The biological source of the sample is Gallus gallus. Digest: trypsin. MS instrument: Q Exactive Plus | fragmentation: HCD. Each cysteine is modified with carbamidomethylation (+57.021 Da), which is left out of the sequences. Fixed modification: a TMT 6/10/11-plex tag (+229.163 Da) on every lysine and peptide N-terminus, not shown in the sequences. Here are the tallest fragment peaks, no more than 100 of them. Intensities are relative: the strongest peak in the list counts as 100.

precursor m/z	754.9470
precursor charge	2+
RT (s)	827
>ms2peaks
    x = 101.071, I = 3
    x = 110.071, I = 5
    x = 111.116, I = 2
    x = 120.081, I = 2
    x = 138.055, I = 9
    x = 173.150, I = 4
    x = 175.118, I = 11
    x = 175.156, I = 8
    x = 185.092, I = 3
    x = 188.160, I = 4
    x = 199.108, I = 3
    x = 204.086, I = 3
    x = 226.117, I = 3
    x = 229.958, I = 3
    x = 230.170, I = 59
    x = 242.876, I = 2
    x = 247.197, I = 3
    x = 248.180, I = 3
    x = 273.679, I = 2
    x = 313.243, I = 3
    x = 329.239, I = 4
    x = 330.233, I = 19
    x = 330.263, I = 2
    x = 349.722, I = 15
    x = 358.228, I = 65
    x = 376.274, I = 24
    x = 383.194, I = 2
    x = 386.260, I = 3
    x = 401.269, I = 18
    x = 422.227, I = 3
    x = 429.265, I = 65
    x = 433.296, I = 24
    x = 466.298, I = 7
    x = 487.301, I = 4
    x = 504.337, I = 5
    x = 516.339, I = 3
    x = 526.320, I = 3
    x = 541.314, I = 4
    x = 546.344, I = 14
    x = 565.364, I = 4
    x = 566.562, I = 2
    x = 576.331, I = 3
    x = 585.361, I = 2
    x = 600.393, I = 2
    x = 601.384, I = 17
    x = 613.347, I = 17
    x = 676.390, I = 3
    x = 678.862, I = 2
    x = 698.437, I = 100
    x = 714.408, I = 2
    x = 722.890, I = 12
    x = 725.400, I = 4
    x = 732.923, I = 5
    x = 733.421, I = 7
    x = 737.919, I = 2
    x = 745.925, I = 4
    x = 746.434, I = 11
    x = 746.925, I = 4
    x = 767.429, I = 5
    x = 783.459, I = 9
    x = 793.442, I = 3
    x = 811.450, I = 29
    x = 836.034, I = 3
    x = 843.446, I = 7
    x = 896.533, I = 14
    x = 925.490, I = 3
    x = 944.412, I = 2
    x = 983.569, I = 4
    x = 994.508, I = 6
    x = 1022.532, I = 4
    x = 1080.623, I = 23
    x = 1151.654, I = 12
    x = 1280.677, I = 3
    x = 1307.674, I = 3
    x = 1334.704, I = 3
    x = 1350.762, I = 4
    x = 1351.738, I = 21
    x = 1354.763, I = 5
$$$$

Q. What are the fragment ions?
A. {"376.274": "y1 +K", "504.337": "y2 +Q", "601.384": "y3 +P", "698.437": "y4 +P", "896.533": "y6 +PT", "983.569": "y7 +S", "1080.623": "y8 +P", "1151.654": "y9 +A", "576.331": "y9 2+", "358.228": "b1 +Q", "429.265": "b2 +A", "526.320": "b3 +P", "613.347": "b4 +S", "811.450": "b6 +PT", "487.301": "y2-NH3", "793.442": "b6-H2O", "330.233": "a1", "401.269": "a2", "783.459": "a6", "746.434": "p-NH3 2+", "185.092": "int PS", "199.108": "int PT", "226.117": "int PQ", "383.194": "int PSPT", "101.071": "Q immonium", "230.170": "intact tag"}

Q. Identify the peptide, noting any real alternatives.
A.
1. QAPSPTPPQK	0.99

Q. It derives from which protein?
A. Non-lysosomal glucosylceramidase (GBA2, A0A8V0Y789), residues 837 to 846.

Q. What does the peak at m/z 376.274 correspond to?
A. You are looking at y1 at m/z 376.274, which corresponds to the last residue (K), charge 1+.

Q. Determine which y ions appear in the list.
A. y1, y2, y3, y4, y6, y7, y8 and y9.